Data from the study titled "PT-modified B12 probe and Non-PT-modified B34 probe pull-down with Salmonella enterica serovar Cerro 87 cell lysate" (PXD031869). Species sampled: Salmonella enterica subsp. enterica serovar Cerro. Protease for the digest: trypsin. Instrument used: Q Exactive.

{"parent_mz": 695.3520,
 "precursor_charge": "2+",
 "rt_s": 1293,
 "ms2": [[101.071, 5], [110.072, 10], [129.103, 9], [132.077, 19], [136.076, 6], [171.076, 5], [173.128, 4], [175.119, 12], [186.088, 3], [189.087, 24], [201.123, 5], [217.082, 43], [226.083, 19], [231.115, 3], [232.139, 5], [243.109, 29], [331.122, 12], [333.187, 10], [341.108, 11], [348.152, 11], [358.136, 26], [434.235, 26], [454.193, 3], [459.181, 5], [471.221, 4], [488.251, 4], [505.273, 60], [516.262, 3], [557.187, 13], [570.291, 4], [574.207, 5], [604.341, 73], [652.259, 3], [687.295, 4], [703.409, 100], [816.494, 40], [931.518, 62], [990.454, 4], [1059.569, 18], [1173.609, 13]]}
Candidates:
- SENQDIVVATTGR 0.99
Mods: none
Formula: C56H96N18O23
Mass error: -0.1 ppm
Backbone bonds with an ion: 11 of 12
Neutral mass: 1388.689 Da
Cleavage: one end was not made by the enzyme
Stretches of unproven order: S1-E2
Assignments: {"101.071": "imm. Q", "175.119": "y1", "189.087": "a2", "217.082": "b2", "232.139": "y2", "243.109": "int. NQ", "331.122": "b3", "333.187": "y3", "358.136": "int. NQD", "434.235": "y4", "459.181": "b4", "471.221": "int. NQDI", "488.251": "y5-NH3", "505.273": "y5", "557.187": "b5-NH3", "574.207": "b5", "604.341": "y6", "687.295": "b6", "703.409": "y7", "816.494": "y8", "931.518": "y9", "1059.569": "y10", "1173.609": "y11"}